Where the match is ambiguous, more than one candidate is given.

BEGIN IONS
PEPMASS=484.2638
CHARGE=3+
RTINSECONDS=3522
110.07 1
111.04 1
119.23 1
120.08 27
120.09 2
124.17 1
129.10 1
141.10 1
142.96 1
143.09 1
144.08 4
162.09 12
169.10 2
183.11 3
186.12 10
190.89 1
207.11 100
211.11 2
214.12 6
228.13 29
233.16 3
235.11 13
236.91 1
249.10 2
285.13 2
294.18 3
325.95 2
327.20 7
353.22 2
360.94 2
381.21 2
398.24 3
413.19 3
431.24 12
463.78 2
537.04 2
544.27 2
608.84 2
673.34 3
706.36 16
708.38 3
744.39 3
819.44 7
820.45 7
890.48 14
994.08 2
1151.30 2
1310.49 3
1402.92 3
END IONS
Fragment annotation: 294.18 (y2), 431.24 (y3), 706.36 (y5), 819.44 (y6), 890.48 (y7), 608.84 (y10 2+), 235.11 (b2), 129.10 (y1-H2O), 544.27 (b5-NH3), 207.11 (a2), 186.12 (internal-NV-CO), 214.12 (internal-NV), 228.13 (internal-LN), 285.13 (internal-HF), 327.20 (internal-LNV), 398.24 (internal-LNVA), 413.19 (internal-FQH), 110.07 (Imm-H), 120.08 (Imm-F)
Proposed sequence: SFLNVAIFQHFK - 99%
Elemental formula: C71H103N17O16; Monoisotopic mass: 1449.7769 Da; Error: -5.0 ppm; Matched intensity: 76%; Bond coverage: 6 of 11; Neutral mass: 1449.770 Da

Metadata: In terms of species, the sample is from Homo sapiens. Enzyme: trypsin. Fragmented using HCD.